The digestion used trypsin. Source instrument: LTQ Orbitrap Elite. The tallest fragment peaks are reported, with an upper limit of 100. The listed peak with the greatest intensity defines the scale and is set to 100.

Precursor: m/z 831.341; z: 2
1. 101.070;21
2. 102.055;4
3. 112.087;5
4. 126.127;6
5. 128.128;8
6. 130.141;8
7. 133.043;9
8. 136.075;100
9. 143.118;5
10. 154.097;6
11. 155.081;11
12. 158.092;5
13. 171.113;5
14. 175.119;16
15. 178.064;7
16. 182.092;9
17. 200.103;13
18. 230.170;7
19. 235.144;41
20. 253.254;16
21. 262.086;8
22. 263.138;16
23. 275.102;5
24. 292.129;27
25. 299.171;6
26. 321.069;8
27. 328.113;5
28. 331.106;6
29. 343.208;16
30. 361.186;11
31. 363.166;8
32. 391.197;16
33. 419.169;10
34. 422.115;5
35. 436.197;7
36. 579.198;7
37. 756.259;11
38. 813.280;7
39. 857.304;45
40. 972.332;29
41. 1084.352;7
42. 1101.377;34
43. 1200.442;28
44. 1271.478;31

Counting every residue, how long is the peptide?
The peptide has 13 residues.

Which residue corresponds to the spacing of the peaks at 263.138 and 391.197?
For a gap of 128.059, the match is glutamine (Q), with residue mass 128.059.

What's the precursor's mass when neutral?
1660.667 Da. Working: subtract the proton mass 1.00728 from the m/z, then multiply by 2.

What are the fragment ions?
y1 +R 175.119, y3 +C[+57.0215]T 436.197, y5 +C[+57.0215]C[+57.0215] 756.259, y6 +T 857.304, y7 +D 972.332, y8 +E 1101.377, y9 +V 1200.442, y10 +A 1271.478, b2 +VY 263.138, b3 +Q 391.197, y1-NH3 158.092, y3-NH3 419.169, y4-NH3 579.198, y8-NH3 1084.352, a2 235.144, internal AV-CO 143.118, internal AV 171.113, internal QA 200.103, internal TC[+57.0215] 262.086, internal YQ 292.129, internal QAV 299.171, internal C[+57.0215]C[+57.0215] 321.069, internal YQA 363.166, internal TC[+57.0215]C[+57.0215] 422.115, Imm-Q 101.070, Imm-E 102.055, Imm-R-NH3 112.087, Imm-C(cam) 133.043, Imm-Y 136.075

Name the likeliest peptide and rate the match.
* VYQAVEDTC[+57.0215]C[+57.0215]C[+57.0215]TR (0.99)

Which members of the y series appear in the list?
y1, y3, y5, y6, y7, y8, y9 and y10.